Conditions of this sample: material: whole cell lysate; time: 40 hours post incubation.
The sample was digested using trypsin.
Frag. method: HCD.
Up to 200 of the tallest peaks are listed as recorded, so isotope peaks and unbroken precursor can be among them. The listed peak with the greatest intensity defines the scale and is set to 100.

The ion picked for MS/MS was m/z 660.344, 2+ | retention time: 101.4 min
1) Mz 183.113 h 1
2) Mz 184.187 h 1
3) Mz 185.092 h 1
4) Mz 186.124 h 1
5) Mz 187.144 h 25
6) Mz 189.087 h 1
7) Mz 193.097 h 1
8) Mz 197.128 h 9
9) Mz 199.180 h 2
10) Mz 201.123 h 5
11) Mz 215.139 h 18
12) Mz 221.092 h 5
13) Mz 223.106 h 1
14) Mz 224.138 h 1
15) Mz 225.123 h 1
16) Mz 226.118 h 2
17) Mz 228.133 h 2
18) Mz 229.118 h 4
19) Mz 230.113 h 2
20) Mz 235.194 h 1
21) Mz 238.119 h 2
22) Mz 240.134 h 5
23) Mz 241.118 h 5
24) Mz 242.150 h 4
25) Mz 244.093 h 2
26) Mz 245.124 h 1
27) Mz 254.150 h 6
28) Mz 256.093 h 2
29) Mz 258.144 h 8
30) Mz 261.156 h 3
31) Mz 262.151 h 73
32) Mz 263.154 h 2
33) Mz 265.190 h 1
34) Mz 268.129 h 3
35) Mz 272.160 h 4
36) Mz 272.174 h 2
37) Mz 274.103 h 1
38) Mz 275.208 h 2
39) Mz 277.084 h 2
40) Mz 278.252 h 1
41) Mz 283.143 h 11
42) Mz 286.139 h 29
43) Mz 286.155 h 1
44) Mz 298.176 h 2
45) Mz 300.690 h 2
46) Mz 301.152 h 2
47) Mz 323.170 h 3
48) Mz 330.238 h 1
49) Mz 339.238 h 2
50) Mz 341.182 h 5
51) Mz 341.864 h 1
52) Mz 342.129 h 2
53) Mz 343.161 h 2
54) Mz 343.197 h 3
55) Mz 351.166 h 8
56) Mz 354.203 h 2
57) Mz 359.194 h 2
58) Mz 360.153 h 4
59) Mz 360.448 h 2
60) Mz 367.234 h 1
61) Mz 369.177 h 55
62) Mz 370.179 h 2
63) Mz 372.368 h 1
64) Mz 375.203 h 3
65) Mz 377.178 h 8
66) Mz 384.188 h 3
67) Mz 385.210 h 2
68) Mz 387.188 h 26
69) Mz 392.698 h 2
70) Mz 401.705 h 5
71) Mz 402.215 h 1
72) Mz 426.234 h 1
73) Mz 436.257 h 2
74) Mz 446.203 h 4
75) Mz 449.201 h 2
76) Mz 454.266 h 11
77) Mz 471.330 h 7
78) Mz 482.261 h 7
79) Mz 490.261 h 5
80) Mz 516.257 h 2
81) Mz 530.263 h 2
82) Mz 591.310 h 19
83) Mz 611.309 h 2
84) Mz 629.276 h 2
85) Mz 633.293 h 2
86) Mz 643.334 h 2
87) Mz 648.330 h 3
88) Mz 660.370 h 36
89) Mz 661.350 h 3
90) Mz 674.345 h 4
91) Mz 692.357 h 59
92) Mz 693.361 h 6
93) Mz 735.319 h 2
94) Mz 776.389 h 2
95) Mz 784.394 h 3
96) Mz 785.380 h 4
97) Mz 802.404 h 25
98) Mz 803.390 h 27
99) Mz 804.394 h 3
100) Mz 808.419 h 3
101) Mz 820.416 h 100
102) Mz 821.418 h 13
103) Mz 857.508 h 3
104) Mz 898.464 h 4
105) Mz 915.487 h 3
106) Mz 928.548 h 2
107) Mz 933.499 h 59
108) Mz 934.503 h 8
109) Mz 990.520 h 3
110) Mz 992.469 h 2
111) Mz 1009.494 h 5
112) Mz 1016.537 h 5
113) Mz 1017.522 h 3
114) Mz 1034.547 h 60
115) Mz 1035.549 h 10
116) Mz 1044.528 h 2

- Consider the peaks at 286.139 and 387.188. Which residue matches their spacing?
  The two peaks differ by 101.049; this matches threonine (T), residue mass 101.048.

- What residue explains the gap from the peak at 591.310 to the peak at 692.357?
  Gap 101.047: threonine (T), residue mass 101.048.

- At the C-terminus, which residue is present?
  Arginine (R).

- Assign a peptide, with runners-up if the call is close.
  DGLTIQTTLDSR (very strong)

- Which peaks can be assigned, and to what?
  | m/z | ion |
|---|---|
| 187.144 | int. LT-CO |
| 197.128 | int. LT-H2O |
| 201.123 | int. LD-CO |
| 215.139 | int. LT |
| 229.118 | int. LD |
| 230.113 | int. QT |
| 242.150 | int. IQ |
| 245.124 | y2-NH3 |
| 254.150 | int. GLT-H2O |
| 258.144 | a3 |
| 262.151 | y2 |
| 263.154 | y2 13C |
| 268.129 | b3-H2O |
| 272.160 | int. GLT |
| 286.139 | b3 |
| 343.197 | int. TIQ |
| 359.194 | a4 |
| 360.153 | y3-NH3 |
| 369.177 | b4-H2O |
| 370.179 | b4-H2O 13C |
| 377.178 | y3 |
| 387.188 | b4 |
| 401.705 | y7-H2O^2+ |
| 482.261 | b5-H2O |
| 490.261 | y4 |
| 591.310 | y5 |
| 611.309 | b6-NH3 |
| 674.345 | y6-H2O |
| 692.357 | y6 |
| 693.361 | y6 13C |
| 802.404 | y7-H2O |
| 803.390 | y7-NH3 |
| 804.394 | y7-NH3 13C |
| 820.416 | y7 |
| 821.418 | y7 13C |
| 915.487 | y8-H2O |
| 933.499 | y8 |
| 934.503 | y8 13C |
| 1016.537 | y9-H2O |
| 1017.522 | y9-NH3 |
| 1034.547 | y9 |
| 1035.549 | y9 13C |